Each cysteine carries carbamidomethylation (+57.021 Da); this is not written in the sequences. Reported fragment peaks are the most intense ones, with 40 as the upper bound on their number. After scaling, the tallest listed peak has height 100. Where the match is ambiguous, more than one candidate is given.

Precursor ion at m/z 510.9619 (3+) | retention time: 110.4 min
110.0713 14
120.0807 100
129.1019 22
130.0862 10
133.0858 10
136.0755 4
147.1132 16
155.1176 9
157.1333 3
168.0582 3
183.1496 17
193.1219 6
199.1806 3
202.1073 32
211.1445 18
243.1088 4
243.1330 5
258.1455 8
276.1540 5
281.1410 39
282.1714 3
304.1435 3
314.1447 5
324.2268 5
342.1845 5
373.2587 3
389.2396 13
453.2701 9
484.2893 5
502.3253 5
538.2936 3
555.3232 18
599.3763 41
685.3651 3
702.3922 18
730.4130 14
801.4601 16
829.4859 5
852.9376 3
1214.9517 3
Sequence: KLNQAFVMPLLEK
Posterior probability: 99%
Theoretical neutral mass: 1529.8640 Da | Precursor mass error: -0.1 ppm | Explained intensity: 73% | Bond coverage: 9 of 12 | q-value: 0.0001 | Residues the ladder does not order: K1-Q4
Peak identities: y1 147.1132 | y2 276.1540 | y3 389.2396 | y4 502.3253 | y5 599.3763 | y6 730.4130 | y7 829.4859 | b4 484.2893 | b5 555.3232 | b6 702.3922 | b7 801.4601 | y1-H2O 129.1019 | y1-NH3 130.0862 | y2-H2O 258.1455 | b5-NH3 538.2936 | b6-NH3 685.3651 | int. PL-CO 183.1496 | int. PL 211.1445 | int. NQ 243.1088 | int. LE 243.1330 | int. NQA 314.1447 | int. PLL 324.2268 | int. MPL 342.1845 | int. PLLE 453.2701 | imm F 120.0807

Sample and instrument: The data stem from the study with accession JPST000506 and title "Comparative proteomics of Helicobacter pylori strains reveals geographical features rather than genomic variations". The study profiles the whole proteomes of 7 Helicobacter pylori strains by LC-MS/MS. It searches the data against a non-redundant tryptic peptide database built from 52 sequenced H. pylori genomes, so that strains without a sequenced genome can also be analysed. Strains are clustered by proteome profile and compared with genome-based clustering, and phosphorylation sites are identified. Recorded for this sample: organism: Helicobacter pylori. The protease here was trypsin.